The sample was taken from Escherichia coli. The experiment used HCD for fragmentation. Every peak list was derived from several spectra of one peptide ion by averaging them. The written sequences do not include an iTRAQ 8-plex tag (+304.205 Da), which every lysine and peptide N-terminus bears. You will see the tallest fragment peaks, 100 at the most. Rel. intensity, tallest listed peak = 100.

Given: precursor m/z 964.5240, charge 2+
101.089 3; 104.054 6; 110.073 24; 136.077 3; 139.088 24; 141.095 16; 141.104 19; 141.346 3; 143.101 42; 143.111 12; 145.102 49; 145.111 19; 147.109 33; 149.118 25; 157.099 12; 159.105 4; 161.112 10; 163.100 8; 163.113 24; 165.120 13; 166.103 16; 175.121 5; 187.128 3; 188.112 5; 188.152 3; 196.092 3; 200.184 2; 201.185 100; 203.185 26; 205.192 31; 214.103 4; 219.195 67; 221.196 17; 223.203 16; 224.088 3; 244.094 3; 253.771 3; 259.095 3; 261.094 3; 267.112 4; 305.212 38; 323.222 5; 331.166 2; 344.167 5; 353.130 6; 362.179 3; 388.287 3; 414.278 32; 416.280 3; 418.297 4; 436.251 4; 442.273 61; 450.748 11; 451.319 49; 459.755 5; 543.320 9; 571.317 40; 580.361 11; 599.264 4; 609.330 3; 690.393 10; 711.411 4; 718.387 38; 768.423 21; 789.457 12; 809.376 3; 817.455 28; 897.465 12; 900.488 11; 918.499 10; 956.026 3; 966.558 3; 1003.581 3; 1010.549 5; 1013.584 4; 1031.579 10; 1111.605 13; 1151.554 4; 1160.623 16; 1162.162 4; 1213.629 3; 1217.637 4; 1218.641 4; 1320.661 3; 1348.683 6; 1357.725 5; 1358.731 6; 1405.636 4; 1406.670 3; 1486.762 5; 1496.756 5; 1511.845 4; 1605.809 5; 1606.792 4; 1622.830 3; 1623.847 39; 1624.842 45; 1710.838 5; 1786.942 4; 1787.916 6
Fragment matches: 451.319 -> y1; 580.361 -> y2; 711.411 -> y3; 768.423 -> y4; 897.465 -> y5; 1010.549 -> y6; 1111.605 -> y7; 1357.725 -> y9; 1486.762 -> y10; 442.273 -> b1; 571.317 -> b2; 718.387 -> b3; 817.455 -> b4; 918.499 -> b5; 459.755 -> b5^2; 1031.579 -> b6; 1160.623 -> b7; 1217.637 -> b8; 609.330 -> b8^2; 1348.683 -> b9; 900.488 -> b5-H2O; 450.748 -> b5-H2O^2; 1013.584 -> b6-H2O; 414.278 -> a1; 543.320 -> a2; 690.393 -> a3; 789.457 -> a4; 1003.581 -> a6; 956.026 -> parent-NH3^2; 104.054 -> M immonium; 110.073 -> H immonium; 305.212 -> cleaved tag; 1218.641 -> b8 iso1; 1358.731 -> y9 iso1
Proposed sequence: HEFVTLEGMEK
Reliability: very strong
Elemental formula: C72[13C]14H138N20[15N]2O25S; Calculated monoisotopic mass: 1927.0335 Da; From protein: Peptidase T (pepT, P29745); Organism: Escherichia coli; Order not fixed by the main ion series: none